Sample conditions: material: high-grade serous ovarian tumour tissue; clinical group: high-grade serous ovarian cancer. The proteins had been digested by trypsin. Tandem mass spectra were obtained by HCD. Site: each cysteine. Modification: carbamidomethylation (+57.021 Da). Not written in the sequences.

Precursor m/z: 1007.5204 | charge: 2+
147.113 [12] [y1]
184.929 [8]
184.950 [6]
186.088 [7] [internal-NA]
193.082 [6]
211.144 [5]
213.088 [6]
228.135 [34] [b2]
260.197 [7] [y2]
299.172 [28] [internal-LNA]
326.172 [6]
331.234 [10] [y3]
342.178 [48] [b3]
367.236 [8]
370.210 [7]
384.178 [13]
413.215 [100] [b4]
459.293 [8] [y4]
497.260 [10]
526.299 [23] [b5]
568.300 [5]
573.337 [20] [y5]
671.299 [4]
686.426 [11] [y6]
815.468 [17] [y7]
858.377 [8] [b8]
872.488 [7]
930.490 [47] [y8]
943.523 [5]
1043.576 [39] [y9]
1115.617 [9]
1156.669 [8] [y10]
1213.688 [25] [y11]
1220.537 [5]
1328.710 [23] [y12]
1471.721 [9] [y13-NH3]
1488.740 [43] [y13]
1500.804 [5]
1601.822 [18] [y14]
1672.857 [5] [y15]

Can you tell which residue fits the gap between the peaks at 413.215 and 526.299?
Peak-to-peak difference 113.084; matches leucine or isoleucine (L/I), residue mass 113.084.

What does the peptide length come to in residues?
Number of residues: 18.

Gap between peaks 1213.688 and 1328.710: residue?
Here the gap is 115.022, a match for aspartate (D) with its residue mass of 115.027.

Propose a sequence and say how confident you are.
(carb)-ALNALCDGLIDELNQALK [0.99]

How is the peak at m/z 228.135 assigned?
The ion at m/z 228.135 is b2, corresponding to the first 2 residues (AL), charge 1+.